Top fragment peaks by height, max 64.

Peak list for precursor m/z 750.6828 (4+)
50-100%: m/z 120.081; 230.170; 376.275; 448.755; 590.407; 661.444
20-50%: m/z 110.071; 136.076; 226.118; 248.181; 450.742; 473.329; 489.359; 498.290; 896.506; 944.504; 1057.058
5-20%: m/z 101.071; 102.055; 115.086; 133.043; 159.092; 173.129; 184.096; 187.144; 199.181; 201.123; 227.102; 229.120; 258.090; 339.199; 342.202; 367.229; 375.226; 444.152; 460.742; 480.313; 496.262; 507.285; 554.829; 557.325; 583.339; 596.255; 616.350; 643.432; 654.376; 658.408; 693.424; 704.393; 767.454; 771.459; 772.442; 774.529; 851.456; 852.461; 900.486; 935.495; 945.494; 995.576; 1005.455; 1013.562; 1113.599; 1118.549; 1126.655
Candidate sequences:
1. [+229.1629]-HISSLEVIGAGLHC[+57.0215]PSPQLIATLK[+229.1629] 0.99
PTMs: a TMT 6/10/11-plex tag on the N-terminus, carbamidomethylation on C14 and a TMT 6/10/11-plex tag on K24
Chemical formula: C129[13C]8H229N33[15N]2O37S
Calculated mass: 2998.7043 Da
Error: -0.7 ppm
Matched intensity: 60%
Cleavages seen: 17 of 23
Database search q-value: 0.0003
Residues the ladder does not order: A10-H13, P15-S16, P17-Q18
Assignments:
- Imm-Q, 101.07
- Imm-E, 102.06
- Imm-H, 110.07
- Imm-C(cam), 133.04
- internal IS-CO, 173.13
- internal IS, 201.12
- internal PQ, 226.12
- internal EV, 229.12
- whole tag, 230.17
- internal C[+57.0215]P, 258.09
- internal LEV, 342.20
- b1, 367.23
- b5-H2O 2+, 375.23
- y1, 376.28
- b6 2+, 448.76
- b2, 480.31
- y2, 489.36
- b7 2+, 498.29
- b8 2+, 554.83
- b9 2+, 583.34
- y3, 590.41
- y4-H2O, 643.43
- b4, 654.38
- y4, 661.44
- b5, 767.45
- b13 2+, 772.44
- y5, 774.53
- b14 2+, 852.46
- b6, 896.51
- b16-H2O 2+, 935.50
- b16 2+, 944.50
- b7, 995.58
- b18 2+, 1057.06
- b19 2+, 1113.60

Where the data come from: The sample is from Bos taurus. Experimental condition: material: serum; time: 12-24 h after calving; mixed groups: retained placenta and physiologic puerperium samples plus pooled internal standard. The proteins were cleaved with trypsin. Spectra were acquired on Q Exactive.